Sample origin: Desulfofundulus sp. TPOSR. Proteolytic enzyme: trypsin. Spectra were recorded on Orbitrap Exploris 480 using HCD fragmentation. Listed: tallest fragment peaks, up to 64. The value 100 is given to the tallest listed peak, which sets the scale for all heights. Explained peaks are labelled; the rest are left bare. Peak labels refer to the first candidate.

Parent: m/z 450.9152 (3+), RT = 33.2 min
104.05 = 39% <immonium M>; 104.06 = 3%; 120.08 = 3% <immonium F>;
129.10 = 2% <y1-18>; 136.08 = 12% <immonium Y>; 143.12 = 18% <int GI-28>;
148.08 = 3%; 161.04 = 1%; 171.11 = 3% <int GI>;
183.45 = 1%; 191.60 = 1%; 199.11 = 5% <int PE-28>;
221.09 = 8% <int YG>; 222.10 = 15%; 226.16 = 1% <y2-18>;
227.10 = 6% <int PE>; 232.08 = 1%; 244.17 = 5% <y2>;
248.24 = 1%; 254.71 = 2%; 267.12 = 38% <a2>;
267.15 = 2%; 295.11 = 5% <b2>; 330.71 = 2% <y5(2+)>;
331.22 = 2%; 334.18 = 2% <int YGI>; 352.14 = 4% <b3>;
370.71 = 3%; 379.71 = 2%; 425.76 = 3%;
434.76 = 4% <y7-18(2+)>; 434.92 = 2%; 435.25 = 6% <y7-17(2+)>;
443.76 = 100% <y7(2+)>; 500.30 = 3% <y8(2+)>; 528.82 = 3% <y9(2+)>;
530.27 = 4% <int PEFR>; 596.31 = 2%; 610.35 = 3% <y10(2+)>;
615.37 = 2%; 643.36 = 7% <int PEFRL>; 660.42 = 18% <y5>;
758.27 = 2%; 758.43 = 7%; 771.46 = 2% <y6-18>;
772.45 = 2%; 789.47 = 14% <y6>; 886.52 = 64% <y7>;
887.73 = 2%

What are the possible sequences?
MYGIPEFRLPK, 99%

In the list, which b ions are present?
b2 and b3.